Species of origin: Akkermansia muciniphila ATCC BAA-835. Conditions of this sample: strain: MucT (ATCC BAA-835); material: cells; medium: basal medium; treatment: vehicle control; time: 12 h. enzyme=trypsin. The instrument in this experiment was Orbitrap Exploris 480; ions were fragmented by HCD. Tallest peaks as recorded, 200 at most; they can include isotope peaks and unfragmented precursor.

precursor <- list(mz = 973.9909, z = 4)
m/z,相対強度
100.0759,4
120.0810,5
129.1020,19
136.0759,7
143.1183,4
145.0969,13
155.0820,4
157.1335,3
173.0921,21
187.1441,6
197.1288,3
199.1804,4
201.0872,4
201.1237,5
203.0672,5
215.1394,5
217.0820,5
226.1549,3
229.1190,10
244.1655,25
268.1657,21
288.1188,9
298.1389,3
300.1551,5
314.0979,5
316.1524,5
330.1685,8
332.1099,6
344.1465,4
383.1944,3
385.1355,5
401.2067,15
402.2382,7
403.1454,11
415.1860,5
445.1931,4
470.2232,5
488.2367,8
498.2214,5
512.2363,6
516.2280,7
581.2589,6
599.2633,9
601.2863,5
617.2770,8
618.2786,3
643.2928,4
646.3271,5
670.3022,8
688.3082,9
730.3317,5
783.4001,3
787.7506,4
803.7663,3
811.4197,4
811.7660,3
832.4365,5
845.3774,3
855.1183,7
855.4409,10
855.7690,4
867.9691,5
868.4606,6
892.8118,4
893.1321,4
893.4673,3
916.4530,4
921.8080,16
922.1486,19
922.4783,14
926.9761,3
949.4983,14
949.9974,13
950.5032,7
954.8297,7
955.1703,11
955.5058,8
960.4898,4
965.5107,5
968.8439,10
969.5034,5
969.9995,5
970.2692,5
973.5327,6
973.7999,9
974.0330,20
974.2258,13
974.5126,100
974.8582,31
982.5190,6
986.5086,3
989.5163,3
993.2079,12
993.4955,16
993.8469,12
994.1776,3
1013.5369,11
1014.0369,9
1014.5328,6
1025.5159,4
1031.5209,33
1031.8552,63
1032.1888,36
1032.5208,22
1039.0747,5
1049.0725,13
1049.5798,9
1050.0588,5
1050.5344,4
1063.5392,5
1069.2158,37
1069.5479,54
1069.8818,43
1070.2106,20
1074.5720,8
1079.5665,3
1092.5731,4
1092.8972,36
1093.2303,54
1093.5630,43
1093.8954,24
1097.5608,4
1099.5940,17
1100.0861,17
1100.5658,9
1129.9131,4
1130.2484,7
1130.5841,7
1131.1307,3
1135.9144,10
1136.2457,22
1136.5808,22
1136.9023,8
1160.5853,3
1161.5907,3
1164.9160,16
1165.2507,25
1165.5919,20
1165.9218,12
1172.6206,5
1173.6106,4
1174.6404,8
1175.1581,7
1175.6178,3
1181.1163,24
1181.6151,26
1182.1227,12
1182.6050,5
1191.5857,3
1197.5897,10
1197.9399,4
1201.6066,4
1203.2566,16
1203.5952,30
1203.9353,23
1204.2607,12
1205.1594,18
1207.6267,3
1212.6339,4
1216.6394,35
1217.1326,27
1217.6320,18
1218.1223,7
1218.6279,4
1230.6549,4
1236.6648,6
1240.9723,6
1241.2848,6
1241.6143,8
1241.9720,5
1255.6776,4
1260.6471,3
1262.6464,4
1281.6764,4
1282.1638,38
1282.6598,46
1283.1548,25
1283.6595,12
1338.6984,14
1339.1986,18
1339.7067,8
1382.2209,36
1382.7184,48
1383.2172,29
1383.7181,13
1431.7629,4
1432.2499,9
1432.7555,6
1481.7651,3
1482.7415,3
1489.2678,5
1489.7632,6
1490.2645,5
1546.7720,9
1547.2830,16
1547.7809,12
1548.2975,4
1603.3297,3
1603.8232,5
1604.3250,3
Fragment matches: y2 +PK (244.1655) | y4 +SA (402.2382) | y11 (1172.6206) | y16^2+ (832.4365) | y17^2+ +A (867.9691) | y18^2+ +Y (949.4983) | y19^2+ +K (1013.5369) | y20^2+ +A (1049.0725) | y21^2+ +T (1099.5940) | y22^2+ +Y (1181.1163) | y22^3+ (787.7506) | y23^2+ +A (1216.6394) | y23^3+ (811.4197) | y24^2+ +M (1282.1638) | y24^3+ (855.1183) | y25^2+ +I (1338.6984) | y25^3+ (892.8118) | y26^2+ +S (1382.2209) | y26^3+ (921.8080) | y27^2+ +V (1431.7629) | y27^3+ (954.8297) | y28^2+ +D (1489.2678) | y29^2+ +D (1546.7720) | y29^3+ (1031.5209) | y30^2+ +L (1603.3297) | y30^3+ (1069.2158) | y31^3+ +A (1092.8972) | y32^3+ +E (1135.9144) | y33^3+ +S (1164.9160) | y34^3+ +D (1203.2566) | y35^3+ +L (1240.9723) | b2 +AT (173.0921) | b4 +LD (401.2067) | b5 +S (488.2367) | b6 +E (617.2770) | b7 +A (688.3082) | y1-18 (129.1020) | y2-18 (226.1549) | y12-17 (1212.6339) | y23-18^2+ (1207.6267) | b2-18 (155.0820) | b3-18 (268.1657) | b4-18 (383.1944) | b5-18 (470.2232) | b6-18 (599.2633) | b7-18 (670.3022) | b8-18 (783.4001) | a2 (145.0969) | precursor-18^4+ (969.5034) | internal TL-28 (187.1441) | internal TL-18 (197.1288) | internal EA (201.0872) | internal SI (201.1237) | internal DS (203.0672) | internal TL (215.1394) | internal SE (217.0820) | internal LD (229.1190) | internal SEA (288.1188) | internal LDS-18 (298.1389) | internal ALD (300.1551) | internal DSE-18 (314.0979) | internal LDS (316.1524) | internal TLD (330.1685) | internal DSE (332.1099) | internal LDD (344.1465) | internal DSEA (403.1454) | internal ALDD (415.1860) | internal LDSE (445.1931) | imm(F) (120.0810) | imm(Y) (136.0759) | b6 isotope (618.2786) | y26^3+ isotope (922.1486) | y26^3+ 2nd isotope (922.4783) | y18^2+ isotope (949.9974) | y18^2+ 2nd isotope (950.5032) | y27^3+ isotope (955.1703) | y27^3+ 2nd isotope (955.5058) | y19^2+ isotope (1014.0369) | y19^2+ 2nd isotope (1014.5328) | y29^3+ isotope (1031.8552) | y29^3+ 2nd isotope (1032.1888) | y29^3+ 3rd isotope (1032.5208) | y20^2+ isotope (1049.5798) | y30^3+ isotope (1069.5479) | y30^3+ 2nd isotope (1069.8818) | y30^3+ 3rd isotope (1070.2106) | y31^3+ isotope (1093.2303) | y31^3+ 2nd isotope (1093.5630) | y31^3+ 3rd isotope (1093.8954) | y21^2+ isotope (1100.0861) | y32^3+ isotope (1136.2457) | y32^3+ 2nd isotope (1136.5808) | y33^3+ isotope (1165.2507) | y33^3+ 2nd isotope (1165.5919) | y33^3+ 3rd isotope (1165.9218) | y22^2+ isotope (1181.6151) | y22^2+ 2nd isotope (1182.1227) | y34^3+ isotope (1203.5952) | y34^3+ 2nd isotope (1203.9353) | y34^3+ 3rd isotope (1204.2607) | y23^2+ isotope (1217.1326) | y23^2+ 2nd isotope (1217.6320) | y24^2+ isotope (1282.6598) | y24^2+ 2nd isotope (1283.1548) | y24^2+ 3rd isotope (1283.6595) | y25^2+ isotope (1339.1986) | y25^2+ 2nd isotope (1339.7067) | y26^2+ isotope (1382.7184) | y26^2+ 2nd isotope (1383.2172) | y26^2+ 3rd isotope (1383.7181) | y28^2+ isotope (1489.7632) | y28^2+ 2nd isotope (1490.2645) | y29^2+ isotope (1547.2830) | y29^2+ 2nd isotope (1547.7809) | y30^2+ isotope (1603.8232) | y30^2+ 2nd isotope (1604.3250)
Interpretation: ATLDSEALDDVSIMAYTAKYASALYGPFRGALESAPK
Chance of being right: 99%
Runners-up: none
Modified residues: none
Error: +2.7 ppm
Matched intensity: 74%
Cleavages seen: 23 of 36
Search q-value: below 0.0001
From protein: Delta-aminolevulinic acid dehydratase (Amuc_1730, B2UMJ2)
Position in protein: 183-219
Organism: Akkermansia muciniphila
Neutral mass: 3891.934 Da
Order taken from the database: A1-T2, S22-G26, P27-E33, S34-A35, P36-K37